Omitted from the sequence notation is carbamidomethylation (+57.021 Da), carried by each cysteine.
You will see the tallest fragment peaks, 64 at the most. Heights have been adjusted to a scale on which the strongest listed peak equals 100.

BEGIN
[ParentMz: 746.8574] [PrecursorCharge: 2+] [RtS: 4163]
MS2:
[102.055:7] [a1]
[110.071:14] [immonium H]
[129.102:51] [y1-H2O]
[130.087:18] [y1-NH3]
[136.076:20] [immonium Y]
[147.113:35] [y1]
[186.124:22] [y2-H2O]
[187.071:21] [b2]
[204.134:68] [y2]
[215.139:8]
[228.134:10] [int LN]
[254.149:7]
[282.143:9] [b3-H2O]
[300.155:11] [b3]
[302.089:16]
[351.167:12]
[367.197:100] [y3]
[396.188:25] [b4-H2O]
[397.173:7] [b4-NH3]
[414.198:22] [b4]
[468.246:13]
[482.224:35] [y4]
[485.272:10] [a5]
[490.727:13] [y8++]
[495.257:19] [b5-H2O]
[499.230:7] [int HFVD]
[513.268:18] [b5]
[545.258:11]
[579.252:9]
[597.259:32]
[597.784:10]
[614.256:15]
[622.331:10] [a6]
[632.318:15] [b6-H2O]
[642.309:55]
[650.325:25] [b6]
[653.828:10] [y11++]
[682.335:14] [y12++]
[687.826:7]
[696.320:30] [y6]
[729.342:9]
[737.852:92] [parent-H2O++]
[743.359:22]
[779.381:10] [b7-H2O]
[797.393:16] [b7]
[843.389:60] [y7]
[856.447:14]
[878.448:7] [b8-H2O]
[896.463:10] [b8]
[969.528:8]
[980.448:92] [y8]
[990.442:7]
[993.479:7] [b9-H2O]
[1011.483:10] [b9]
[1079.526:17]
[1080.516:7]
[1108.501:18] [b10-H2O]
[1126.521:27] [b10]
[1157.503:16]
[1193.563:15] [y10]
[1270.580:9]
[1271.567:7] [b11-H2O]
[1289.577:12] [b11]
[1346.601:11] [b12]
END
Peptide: EGLNVHFVDDYGK - 0.99
Mass error: +0.6 ppm; Bonds covered: 12 of 12; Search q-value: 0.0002; Order taken from the database: none

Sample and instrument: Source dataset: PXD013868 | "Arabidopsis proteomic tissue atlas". Sample species: Arabidopsis thaliana. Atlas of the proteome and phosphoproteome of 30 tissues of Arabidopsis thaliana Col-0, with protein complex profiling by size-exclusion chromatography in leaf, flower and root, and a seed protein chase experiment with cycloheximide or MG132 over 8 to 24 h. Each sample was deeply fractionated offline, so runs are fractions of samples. Recorded for this sample: strain: Columbia-0; genotype: wild type. Digestion enzyme: trypsin. The measurements used Q Exactive HF as the mass spectrometer and HCD for fragmentation.